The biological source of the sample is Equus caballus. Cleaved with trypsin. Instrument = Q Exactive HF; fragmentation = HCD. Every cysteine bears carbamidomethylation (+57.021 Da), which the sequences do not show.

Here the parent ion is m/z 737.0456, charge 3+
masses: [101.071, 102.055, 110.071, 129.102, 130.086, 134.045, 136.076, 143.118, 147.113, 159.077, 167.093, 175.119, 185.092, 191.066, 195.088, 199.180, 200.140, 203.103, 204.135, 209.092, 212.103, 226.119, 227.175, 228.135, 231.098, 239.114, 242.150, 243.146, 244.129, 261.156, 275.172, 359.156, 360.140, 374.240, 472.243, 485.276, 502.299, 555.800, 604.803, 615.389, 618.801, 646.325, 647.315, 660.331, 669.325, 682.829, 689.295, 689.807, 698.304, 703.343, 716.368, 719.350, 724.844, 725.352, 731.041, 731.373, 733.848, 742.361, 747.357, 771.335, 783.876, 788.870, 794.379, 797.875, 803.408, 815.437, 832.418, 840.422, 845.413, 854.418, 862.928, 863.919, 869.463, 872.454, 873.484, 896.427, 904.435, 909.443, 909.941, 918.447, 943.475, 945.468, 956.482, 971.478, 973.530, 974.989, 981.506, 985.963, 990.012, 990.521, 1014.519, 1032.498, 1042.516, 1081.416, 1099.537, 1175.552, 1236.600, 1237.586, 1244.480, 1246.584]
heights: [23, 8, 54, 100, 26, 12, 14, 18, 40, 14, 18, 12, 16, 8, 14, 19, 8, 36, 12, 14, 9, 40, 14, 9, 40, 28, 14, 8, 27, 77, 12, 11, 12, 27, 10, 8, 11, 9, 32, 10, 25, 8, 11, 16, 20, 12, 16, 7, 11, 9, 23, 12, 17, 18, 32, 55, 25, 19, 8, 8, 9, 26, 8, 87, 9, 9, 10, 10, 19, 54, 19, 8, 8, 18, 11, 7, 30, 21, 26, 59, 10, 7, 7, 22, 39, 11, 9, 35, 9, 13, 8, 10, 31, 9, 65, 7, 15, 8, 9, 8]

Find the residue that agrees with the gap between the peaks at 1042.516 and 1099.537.
They sit 57.021 apart, and that matches glycine (G) (residue mass 57.021).

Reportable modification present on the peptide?
No, none.

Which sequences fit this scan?
1) TEELNREVAGHTEQLQINK, 0.99

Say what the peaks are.
101.071 Q immonium, 102.055 E immonium, 110.071 H immonium, 129.102 y1-18, 130.086 y1-17, 147.113 y1, 167.093 int GH-28, 195.088 int GH, 200.140 int LN-28, 203.103 a2, 228.135 int LN, 231.098 b2, 239.114 int HT, 242.150 int QL, 243.146 y2-18, 244.129 y2-17, 261.156 y2, 359.156 int TEQ, 360.140 b3, 374.240 y3, 472.243 int TEQL, 485.276 y4-17, 502.299 y4, 555.800 y9^2+, 618.801 b11^2+, 669.325 b12^2+, 724.844 b13-18^2+, 725.352 b6-18, 731.041 precursor-18^3+, 731.373 precursor-17^3+, 733.848 b13^2+, 788.870 b14-18^2+, 797.875 b14^2+, 845.413 b15-18^2+, 854.418 b15^2+, 909.443 b16-18^2+, 909.941 b16-17^2+, 918.447 b16^2+, 971.478 b8, 973.530 y8, 974.989 b17^2+, 981.506 y17-17^2+, 990.012 y17^2+, 990.521 y17^2+ isotope, 1014.519 a9, 1042.516 b9, 1099.537 b10, 1236.600 b11